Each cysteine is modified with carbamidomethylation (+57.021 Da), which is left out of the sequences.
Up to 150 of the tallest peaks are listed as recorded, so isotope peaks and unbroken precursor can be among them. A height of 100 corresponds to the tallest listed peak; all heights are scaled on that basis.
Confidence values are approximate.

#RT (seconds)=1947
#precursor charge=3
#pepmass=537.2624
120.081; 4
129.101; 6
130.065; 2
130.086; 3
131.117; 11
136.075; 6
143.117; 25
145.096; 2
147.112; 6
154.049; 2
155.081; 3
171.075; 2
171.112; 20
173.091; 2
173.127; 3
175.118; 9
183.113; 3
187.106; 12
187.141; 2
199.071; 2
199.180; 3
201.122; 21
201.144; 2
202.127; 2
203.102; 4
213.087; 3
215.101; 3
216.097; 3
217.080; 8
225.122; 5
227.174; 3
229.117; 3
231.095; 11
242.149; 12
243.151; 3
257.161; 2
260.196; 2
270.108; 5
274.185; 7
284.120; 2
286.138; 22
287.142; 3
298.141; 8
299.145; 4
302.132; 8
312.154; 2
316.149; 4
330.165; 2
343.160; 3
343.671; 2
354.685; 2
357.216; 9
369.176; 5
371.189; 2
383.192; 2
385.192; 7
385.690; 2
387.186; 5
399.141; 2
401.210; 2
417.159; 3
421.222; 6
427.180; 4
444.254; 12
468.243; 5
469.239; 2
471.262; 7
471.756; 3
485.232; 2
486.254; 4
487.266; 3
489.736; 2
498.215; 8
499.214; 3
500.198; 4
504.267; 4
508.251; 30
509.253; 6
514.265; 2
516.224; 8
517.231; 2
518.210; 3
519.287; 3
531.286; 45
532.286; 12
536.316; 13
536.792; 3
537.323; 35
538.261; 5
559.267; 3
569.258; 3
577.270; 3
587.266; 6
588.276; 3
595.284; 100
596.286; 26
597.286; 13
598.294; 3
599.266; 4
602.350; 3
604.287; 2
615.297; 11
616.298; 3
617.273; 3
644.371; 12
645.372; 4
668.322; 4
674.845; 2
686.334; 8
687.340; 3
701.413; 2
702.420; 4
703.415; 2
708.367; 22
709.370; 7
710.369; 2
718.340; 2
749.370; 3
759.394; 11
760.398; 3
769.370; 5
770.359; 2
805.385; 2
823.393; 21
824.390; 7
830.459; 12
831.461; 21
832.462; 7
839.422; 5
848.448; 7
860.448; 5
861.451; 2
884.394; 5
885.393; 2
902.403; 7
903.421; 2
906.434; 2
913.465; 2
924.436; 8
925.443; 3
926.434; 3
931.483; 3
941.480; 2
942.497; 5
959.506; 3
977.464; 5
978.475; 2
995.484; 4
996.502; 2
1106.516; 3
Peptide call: VADVTEATDISSM[+15.9949]VR
Confidence: 0.95
Formula: C65H112N18O27S
Calculated mass: 1608.7665 Da
Mass error: -0.7 ppm
Intensity explained: 65%
Cleavages seen: 12 of 14
Neutral mass: 1608.765 Da
Residues the ladder does not order: V1-A2, V4-T5
Annotation: 143.117 (a2), 145.096 (internal AT-CO), 155.081 (internal AT-H2O), 171.112 (b2), 173.091 (internal AT), 173.127 (internal VT-CO), 175.118 (y1), 183.113 (internal VT-H2O), 187.106 (internal DV-CO), 199.071 (internal TD-H2O), 201.122 (internal VT), 202.127 (internal VT M+1), 203.102 (internal TE-CO), 213.087 (internal TE-H2O), 215.101 (internal DV), 217.080 (internal TD), 229.117 (internal DI), 231.095 (internal TE), 257.161 (y2-NH3), 274.185 (y2), 284.120 (internal TEA-H2O), 286.138 (b3), 287.142 (b3 M+1), 298.141 (y5++), 302.132 (internal TEA), 312.154 (internal VTE-H2O), 316.149 (internal DVT), 330.165 (internal VTE), 354.685 (y6++), 387.186 (internal ADVT), 417.159 (internal EATD), 421.222 (y3), 444.254 (y4-CH4SO), 468.243 (b5-H2O), 486.254 (b5), 489.736 (y9-NH3++), 508.251 (y4), 509.253 (y4 M+1), 531.286 (y5-CH4SO), 532.286 (y5-CH4SO M+1), 577.270 (y5-H2O), 595.284 (y5), 596.286 (y5 M+1), 597.286 (y5 M+2), 598.294 (y5 M+3), 604.287 (y11-H2O++), 615.297 (b6), 616.298 (b6 M+1), 644.371 (y6-CH4SO), 645.372 (y6-CH4SO M+1), 668.322 (b7-H2O), 686.334 (b7), 687.340 (b7 M+1), 708.367 (y6), 709.370 (y6 M+1), 710.369 (y6 M+2), 759.394 (y7-CH4SO), 760.398 (y7-CH4SO M+1), 769.370 (b8-H2O), 805.385 (y7-H2O), 823.393 (y7), 824.390 (y7 M+1), 860.448 (y8-CH4SO), 861.451 (y8-CH4SO M+1), 884.394 (b9-H2O), 885.393 (b9-H2O M+1), 902.403 (b9), 906.434 (y8-H2O), 924.436 (y8), 925.443 (y8 M+1), 931.483 (y9-CH4SO), 977.464 (y9-H2O), 978.475 (y9-H2O M+1), 995.484 (y9), 1106.516 (y10-H2O)

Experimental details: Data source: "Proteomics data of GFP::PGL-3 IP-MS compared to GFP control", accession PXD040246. The sample comes from Caenorhabditis elegans. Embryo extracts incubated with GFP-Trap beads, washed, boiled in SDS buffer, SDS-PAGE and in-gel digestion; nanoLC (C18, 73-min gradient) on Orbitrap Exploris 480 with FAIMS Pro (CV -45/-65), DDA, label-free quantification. Recorded for this sample: material: embryos; treatment: heat stress (26 °C); extract: GFP-Trap immunoprecipitation. Proteins were subjected to digestion with trypsin. Recorded with HCD fragmentation (instrument: Orbitrap Exploris 480).